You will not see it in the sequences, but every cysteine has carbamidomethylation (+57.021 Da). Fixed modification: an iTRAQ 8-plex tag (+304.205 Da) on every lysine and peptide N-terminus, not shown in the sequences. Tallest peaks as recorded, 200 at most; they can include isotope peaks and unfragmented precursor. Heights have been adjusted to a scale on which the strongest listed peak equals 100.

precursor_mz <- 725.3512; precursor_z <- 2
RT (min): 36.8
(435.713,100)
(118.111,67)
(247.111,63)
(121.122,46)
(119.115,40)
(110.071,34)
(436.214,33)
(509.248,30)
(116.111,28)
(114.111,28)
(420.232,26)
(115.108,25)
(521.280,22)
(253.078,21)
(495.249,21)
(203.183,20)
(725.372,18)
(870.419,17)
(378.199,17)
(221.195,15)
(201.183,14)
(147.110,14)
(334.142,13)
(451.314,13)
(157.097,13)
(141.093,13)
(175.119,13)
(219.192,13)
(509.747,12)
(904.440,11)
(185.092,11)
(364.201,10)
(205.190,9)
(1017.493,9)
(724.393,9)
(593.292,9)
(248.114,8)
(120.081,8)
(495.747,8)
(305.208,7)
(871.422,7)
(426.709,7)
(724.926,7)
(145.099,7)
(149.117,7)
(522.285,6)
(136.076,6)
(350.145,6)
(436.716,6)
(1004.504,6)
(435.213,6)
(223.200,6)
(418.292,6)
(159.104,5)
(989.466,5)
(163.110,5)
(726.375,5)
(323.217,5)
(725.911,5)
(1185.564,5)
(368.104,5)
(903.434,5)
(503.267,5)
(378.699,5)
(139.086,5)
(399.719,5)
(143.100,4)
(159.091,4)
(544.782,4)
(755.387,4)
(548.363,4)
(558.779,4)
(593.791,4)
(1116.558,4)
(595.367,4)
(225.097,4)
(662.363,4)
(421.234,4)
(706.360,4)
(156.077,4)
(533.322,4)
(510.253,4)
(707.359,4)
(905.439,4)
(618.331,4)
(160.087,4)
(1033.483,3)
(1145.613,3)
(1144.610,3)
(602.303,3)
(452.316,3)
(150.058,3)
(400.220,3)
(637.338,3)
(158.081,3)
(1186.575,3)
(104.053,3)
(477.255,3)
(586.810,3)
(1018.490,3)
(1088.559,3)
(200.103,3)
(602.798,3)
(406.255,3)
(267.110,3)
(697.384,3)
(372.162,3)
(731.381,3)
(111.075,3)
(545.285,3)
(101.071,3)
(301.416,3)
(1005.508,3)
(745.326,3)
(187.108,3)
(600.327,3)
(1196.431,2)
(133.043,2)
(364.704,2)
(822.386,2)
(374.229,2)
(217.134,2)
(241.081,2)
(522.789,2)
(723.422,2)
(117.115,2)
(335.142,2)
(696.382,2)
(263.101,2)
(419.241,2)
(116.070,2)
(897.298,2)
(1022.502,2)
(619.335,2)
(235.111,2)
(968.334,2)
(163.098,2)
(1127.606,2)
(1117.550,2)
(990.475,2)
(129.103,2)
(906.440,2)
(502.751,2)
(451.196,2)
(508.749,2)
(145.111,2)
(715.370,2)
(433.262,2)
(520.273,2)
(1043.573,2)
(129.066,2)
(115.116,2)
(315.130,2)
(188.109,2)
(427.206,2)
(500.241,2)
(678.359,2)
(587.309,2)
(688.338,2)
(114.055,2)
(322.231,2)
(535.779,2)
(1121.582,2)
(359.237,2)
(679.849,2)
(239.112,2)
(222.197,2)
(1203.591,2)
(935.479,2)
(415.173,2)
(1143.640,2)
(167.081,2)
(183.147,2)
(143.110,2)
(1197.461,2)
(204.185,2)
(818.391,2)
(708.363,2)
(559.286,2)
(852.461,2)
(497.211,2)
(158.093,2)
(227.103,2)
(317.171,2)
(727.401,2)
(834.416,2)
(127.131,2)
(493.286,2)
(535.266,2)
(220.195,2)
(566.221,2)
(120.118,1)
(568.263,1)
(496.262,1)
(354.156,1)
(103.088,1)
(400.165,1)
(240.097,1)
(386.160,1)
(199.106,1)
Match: DTPHDFVSPM
Match probability: 0.99
Molecular formula: C57[13C]7H96N15[15N]O20S
Calculated monoisotopic mass: 1448.6913 Da
Precursor mass error: -2.4 ppm
Bond coverage: 9 of 9
Neutral mass: 1448.688 Da
Cleavage: one end was not made by the enzyme
Stretches of unproven order: none
Annotation:
104.053: immonium M
110.071: immonium H
111.075: immonium H isotope
114.111: reporter ion
115.108: reporter ion
115.116: reporter ion
116.111: reporter ion
117.115: reporter ion
118.111: reporter ion
119.115: reporter ion
120.118: reporter ion
121.122: reporter ion
150.058: y1
157.097: int. SP-28
167.081: int. SP-18
185.092: int. SP
187.108: int. VS
199.106: int. TP
247.111: y2
248.114: y2 isotope
263.101: int. DF
305.208: cleaved tag
334.142: y3
335.142: y3 isotope
350.145: int. PHD
420.232: b1
421.234: b1 isotope
426.709: b5-18^2+
435.713: b5^2+
436.214: b5^2+ isotope
436.716: b5^2+ 2nd isotope
493.286: a2
497.211: int. PHDF
500.241: b6-18^2+
503.267: b2-18
509.248: b6^2+
509.747: b6^2+ isotope
510.253: b6^2+ 2nd isotope
521.280: b2
522.285: b2 isotope
558.779: b7^2+
593.292: b8-18^2+
593.791: b8-18^2+ isotope
600.327: b3-18
602.303: b8^2+
618.331: b3
619.335: b3 isotope
727.401: a4
755.387: b4
870.419: b5
871.422: b5 isotope
1017.493: b6
1018.490: b6 isotope
1088.559: a7
1116.558: b7
1185.564: b8-18
1186.575: b8-18 isotope
1203.591: b8

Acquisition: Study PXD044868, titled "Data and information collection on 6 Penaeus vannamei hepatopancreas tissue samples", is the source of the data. Sample origin: Penaeus vannamei. The sample: material: hepatopancreas; treatment: white spot syndrome virus infection; time: 12 h post infection. Digestion: trypsin. The peptides were measured on Q Exactive HF.